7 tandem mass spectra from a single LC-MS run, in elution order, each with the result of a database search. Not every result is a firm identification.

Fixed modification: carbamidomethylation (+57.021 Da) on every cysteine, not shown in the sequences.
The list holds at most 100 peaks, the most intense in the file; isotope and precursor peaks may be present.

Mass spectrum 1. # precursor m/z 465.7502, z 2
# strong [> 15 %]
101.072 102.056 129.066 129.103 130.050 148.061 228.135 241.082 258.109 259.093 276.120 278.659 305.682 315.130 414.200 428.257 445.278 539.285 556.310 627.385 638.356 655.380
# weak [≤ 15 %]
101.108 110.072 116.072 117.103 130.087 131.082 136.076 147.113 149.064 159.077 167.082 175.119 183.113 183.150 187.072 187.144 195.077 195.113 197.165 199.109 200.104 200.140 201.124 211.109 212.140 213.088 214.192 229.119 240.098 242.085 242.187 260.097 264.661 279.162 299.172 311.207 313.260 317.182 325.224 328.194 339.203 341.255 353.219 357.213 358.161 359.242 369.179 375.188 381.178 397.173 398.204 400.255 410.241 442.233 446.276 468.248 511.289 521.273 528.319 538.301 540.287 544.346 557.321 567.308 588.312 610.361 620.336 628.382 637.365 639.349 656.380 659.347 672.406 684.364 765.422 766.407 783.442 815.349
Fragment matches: 148.061 = y1 | 276.120 = y2 | 375.188 = y3 | 242.187 = b2 | 357.213 = b3 | 556.310 = b5 | 278.659 = b5(2+) | 655.380 = b6 | 328.194 = b6(2+) | 783.442 = b7 | 130.050 = y1-H2O | 258.109 = y2-H2O | 259.093 = y2-NH3 | 358.161 = y3-NH3 | 339.203 = b3-H2O | 410.241 = b4-H2O | 538.301 = b5-H2O | 539.285 = b5-NH3 | 637.365 = b6-H2O | 638.356 = b6-NH3 | 765.422 = b7-H2O | 766.407 = b7-NH3 | 101.108 = a1 | 214.192 = a2 | 528.319 = a5 | 627.385 = a6 | 159.077 = internal DA-CO | 187.072 = internal DA | 200.104 = internal AQ | 200.140 = internal QV-CO | 201.124 = internal LD-CO | 228.135 = internal QV | 229.119 = internal LD | 299.172 = internal AQV | 315.130 = internal DAQ | 414.200 = internal DAQV | 101.072 = immonium Q | 102.056 = immonium E | 149.064 = y1 isotope | 260.097 = y2-NH3 isotope | 279.162 = b5(2+) isotope | 540.287 = b5-NH3 isotope | 656.380 = b6 isotope
Peptide: KLDAQVQE
How sure: 0.99
Lower-ranked matches: none in contention

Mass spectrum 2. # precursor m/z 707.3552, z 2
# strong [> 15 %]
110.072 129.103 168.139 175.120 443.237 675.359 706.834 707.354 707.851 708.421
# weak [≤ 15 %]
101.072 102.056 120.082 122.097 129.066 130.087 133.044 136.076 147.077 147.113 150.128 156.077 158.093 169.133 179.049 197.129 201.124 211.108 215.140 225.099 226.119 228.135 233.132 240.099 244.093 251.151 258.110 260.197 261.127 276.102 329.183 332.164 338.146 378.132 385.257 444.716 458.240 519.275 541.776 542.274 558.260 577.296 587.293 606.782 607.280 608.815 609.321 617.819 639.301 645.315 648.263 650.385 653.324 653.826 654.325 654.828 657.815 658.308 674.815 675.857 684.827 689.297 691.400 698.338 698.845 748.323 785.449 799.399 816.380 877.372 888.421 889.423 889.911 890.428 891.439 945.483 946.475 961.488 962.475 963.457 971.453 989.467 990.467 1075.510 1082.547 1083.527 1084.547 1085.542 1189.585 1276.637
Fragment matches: 175.120 = y1 | 558.260 = y5 | 799.399 = y7 | 962.475 = y8 | 1189.585 = y10 | 1276.637 = y11 | 225.099 = b2 | 158.093 = y1-NH3 | 698.338 = p-H2O(2+) | 707.354 = p(2+) | 101.072 = immonium Q | 110.072 = immonium H | 136.076 = immonium Y | 698.845 = p-H2O(2+) isotope | 707.851 = p(2+) isotope
Peptide: HSNIYLQNGPDR
How sure: 0.75
Lower-ranked matches: none in contention

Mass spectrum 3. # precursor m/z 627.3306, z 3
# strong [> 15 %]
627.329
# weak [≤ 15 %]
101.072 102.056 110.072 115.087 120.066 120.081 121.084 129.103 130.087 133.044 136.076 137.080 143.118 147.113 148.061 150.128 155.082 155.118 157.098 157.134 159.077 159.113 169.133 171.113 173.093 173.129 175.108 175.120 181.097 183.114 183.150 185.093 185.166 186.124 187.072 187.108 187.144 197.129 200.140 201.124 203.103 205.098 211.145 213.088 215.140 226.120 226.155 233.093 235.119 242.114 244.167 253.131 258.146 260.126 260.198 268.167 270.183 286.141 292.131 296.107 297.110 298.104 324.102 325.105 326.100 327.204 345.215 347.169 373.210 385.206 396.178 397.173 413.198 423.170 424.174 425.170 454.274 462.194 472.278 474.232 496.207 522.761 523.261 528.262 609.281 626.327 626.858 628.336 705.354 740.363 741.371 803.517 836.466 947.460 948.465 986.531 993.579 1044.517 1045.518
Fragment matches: 175.120 = y1 | 347.169 = y3 | 462.194 = y4 | 947.460 = y8 | 474.232 = y8(2+) | 1044.517 = y9 | 522.761 = y9(2+) | 226.155 = b2 | 327.204 = b3 | 836.466 = b8 | 627.329 = p(3+) | 101.072 = immonium Q | 120.081 = immonium F | 121.084 = immonium F isotope | 523.261 = y9(2+) isotope | 948.465 = y8 isotope | 1045.518 = y9 isotope
Peptide: KPTQGNPLPPQIFN[Deamidated]GDR
How sure: 0.80
Lower-ranked matches: none in contention

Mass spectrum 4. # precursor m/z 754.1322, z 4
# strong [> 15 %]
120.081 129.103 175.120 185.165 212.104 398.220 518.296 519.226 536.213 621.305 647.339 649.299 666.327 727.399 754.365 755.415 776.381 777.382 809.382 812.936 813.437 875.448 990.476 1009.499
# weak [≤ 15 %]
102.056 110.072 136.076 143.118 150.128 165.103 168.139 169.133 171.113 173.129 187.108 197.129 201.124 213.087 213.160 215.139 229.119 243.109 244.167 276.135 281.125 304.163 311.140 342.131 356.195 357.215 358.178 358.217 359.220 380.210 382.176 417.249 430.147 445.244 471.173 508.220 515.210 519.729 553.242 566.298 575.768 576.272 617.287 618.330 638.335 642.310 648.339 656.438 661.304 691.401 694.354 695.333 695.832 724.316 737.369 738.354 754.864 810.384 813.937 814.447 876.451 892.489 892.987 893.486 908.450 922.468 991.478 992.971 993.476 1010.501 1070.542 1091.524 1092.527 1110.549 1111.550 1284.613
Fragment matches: 175.120 = y1 | 304.163 = y2 | 417.249 = y3 | 518.296 = y4 | 647.339 = y5 | 776.381 = y6 | 875.448 = y7 | 990.476 = y8 | 1091.524 = y9 | 695.333 = y12(2+) | 213.160 = b2 | 812.936 = b14(2+) | 185.165 = a2 | 342.131 = internal PDE | 471.173 = internal PDEE | 515.210 = internal PNSTD | 618.330 = internal PTQYK | 102.056 = immonium E | 136.076 = immonium Y | 648.339 = y5 isotope | 695.832 = y12(2+) isotope | 777.382 = y6 isotope | 813.437 = b14(2+) isotope | 813.937 = b14(2+) 2nd isotope | 876.451 = y7 isotope | 991.478 = y8 isotope | 1092.527 = y9 isotope
Peptide: VIKPTQYKPVPDEEPNSTDVEETLER
How sure: 0.99
Lower-ranked matches: none in contention

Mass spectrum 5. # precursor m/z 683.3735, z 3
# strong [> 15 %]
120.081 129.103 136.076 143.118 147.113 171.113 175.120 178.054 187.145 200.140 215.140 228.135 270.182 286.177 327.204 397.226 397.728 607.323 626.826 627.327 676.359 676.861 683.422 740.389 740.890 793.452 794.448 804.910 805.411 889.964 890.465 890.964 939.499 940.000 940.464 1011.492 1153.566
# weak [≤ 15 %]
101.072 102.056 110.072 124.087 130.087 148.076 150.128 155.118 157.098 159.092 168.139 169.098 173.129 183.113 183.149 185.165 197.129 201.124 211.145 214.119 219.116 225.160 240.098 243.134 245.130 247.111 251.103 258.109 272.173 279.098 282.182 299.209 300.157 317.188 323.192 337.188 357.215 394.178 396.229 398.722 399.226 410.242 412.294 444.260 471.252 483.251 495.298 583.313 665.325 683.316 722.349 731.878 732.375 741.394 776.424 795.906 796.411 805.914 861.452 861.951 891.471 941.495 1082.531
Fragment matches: 175.120 = y1 | 272.173 = y2 | 793.452 = y8 | 397.226 = y8(2+) | 483.251 = y10(2+) | 583.313 = y12(2+) | 626.826 = y13(2+) | 676.359 = y14(2+) | 740.389 = y15(2+) | 804.910 = y16(2+) | 861.452 = y17(2+) | 889.964 = y18(2+) | 939.499 = y19(2+) | 171.113 = b2 | 270.182 = b3 | 327.204 = b4 | 776.424 = y8-NH3 | 731.878 = y15-NH3(2+) | 795.906 = y16-H2O(2+) | 143.118 = a2 | 299.209 = a4 | 129.103 = internal VG-CO | 157.098 = internal VG | 173.129 = internal SL-CO | 183.113 = internal SL-H2O | 200.140 = internal QV-CO | 201.124 = internal SL | 215.140 = internal LE-CO | 228.135 = internal QV | 240.098 = internal EQ-H2O | 243.134 = internal LE | 258.109 = internal EQ | 300.157 = internal GLE | 399.226 = internal VGLE | 101.072 = immonium Q | 102.056 = immonium E | 397.728 = y8(2+) isotope | 627.327 = y13(2+) isotope | 676.861 = y14(2+) isotope | 732.375 = y15-NH3(2+) isotope | 740.890 = y15(2+) isotope | 741.394 = y15(2+) 2nd isotope | 796.411 = y16-H2O(2+) isotope | 805.411 = y16(2+) isotope | 805.914 = y16(2+) 2nd isotope | 861.951 = y17(2+) isotope | 890.465 = y18(2+) isotope | 890.964 = y18(2+) 2nd isotope | 891.471 = y18(2+) 3rd isotope | 940.000 = y19(2+) isotope
Peptide: GIVGLEQVSSLGDGPPGGRPR
How sure: 0.99
Lower-ranked matches: none in contention

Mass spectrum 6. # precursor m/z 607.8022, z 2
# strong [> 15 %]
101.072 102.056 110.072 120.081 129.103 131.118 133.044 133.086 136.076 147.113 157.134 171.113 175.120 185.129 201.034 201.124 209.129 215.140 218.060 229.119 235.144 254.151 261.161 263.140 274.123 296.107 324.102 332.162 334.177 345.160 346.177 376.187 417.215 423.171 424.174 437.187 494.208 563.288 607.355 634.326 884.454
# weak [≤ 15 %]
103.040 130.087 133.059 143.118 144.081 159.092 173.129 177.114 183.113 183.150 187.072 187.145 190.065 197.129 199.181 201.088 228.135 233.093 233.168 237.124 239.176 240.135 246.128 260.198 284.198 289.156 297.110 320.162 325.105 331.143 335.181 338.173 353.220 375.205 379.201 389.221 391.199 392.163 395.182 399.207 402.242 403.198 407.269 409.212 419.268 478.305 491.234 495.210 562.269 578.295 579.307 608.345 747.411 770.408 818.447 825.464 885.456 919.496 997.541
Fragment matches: 147.113 = y1 | 260.198 = y2 | 407.269 = y3 | 478.305 = y4 | 770.408 = y6 | 884.454 = y7 | 997.541 = y8 | 218.060 = b2 | 331.143 = b3 | 129.103 = y1-H2O | 130.087 = y1-NH3 | 190.065 = a2 | 102.056 = immonium E | 120.081 = immonium F | 133.044 = immonium C(cam) | 136.076 = immonium Y | 885.456 = y7 isotope
Peptide: GCINYEAFLK
How sure: 0.95
Lower-ranked matches: none in contention

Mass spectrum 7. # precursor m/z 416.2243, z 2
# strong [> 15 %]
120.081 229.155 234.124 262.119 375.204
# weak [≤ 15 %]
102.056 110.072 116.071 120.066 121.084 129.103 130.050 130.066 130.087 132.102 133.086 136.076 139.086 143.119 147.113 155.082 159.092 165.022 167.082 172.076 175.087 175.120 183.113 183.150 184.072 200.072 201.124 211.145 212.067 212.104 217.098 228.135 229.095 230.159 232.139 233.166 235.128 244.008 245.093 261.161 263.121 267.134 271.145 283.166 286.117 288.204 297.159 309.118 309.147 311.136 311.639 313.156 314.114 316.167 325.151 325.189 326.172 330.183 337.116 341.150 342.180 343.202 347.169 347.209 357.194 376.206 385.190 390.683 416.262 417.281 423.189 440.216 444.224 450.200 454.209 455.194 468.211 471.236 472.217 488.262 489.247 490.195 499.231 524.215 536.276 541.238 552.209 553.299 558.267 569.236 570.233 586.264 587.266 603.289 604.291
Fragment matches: 132.102 = y1 | 229.155 = y2 | 343.202 = y3 | 262.119 = b2 | 375.204 = b3 | 489.247 = b4 | 603.289 = b5 | 211.145 = y2-H2O | 325.189 = y3-H2O | 326.172 = y3-NH3 | 440.216 = y4-NH3 | 553.299 = y5-NH3 | 245.093 = b2-NH3 | 357.194 = b3-H2O | 471.236 = b4-H2O | 472.217 = b4-NH3 | 586.264 = b5-NH3 | 234.124 = a2 | 347.209 = a3 | 212.104 = internal NP | 228.135 = internal IN | 229.095 = internal NN | 233.166 = internal FI-CO | 261.161 = internal FI | 342.180 = internal INN | 120.081 = immonium F | 121.084 = immonium F isotope | 230.159 = y2 isotope | 235.128 = a2 isotope | 263.121 = b2 isotope | 376.206 = b3 isotope | 587.266 = b5-NH3 isotope | 604.291 = b5 isotope
Peptide: NFINNPL
How sure: 0.95
Lower-ranked matches: none in contention

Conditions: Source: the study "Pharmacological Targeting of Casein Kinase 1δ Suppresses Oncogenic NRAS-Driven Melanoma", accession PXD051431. organism=Homo sapiens. The sample: strain: SK-MEL-103; material: cells; treatment: bait: FLAG-S-NRAS Q61R; extract: tandem affinity purification (anti-FLAG then S-protein). The digest was prepared with trypsin. Fragmentation by HCD; spectra measured on Q Exactive.